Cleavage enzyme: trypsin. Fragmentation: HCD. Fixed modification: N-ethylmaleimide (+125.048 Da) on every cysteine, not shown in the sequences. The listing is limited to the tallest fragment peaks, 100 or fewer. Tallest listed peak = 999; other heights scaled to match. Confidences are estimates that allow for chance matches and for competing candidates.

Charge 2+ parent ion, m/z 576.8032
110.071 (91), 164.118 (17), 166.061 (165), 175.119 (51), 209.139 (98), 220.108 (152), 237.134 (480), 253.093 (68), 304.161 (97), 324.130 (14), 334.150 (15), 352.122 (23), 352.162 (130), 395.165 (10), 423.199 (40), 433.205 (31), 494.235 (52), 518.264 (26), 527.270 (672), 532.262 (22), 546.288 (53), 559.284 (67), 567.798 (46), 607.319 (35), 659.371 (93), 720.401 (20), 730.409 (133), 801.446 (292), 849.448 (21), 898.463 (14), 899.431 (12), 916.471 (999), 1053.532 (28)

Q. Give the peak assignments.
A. 110.07 immonium H, 175.12 y1, 209.14 a2, 237.13 b2, 253.09 int HD, 304.16 y2, 324.13 int HDA, 334.15 b3-H2O, 352.16 b3, 395.17 int HDAA, 423.20 b4, 433.21 y3, 494.24 b5, 518.26 y9-H2O++, 527.27 y9++, 546.29 y4, 567.80 p-H2O++, 607.32 b6, 659.37 y5, 720.40 b7, 730.41 y6, 801.45 y7, 849.45 b8, 898.46 y8-H2O, 916.47 y8, 1053.53 y9

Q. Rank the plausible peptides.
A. VHDAALLEER
Posterior probability: 99%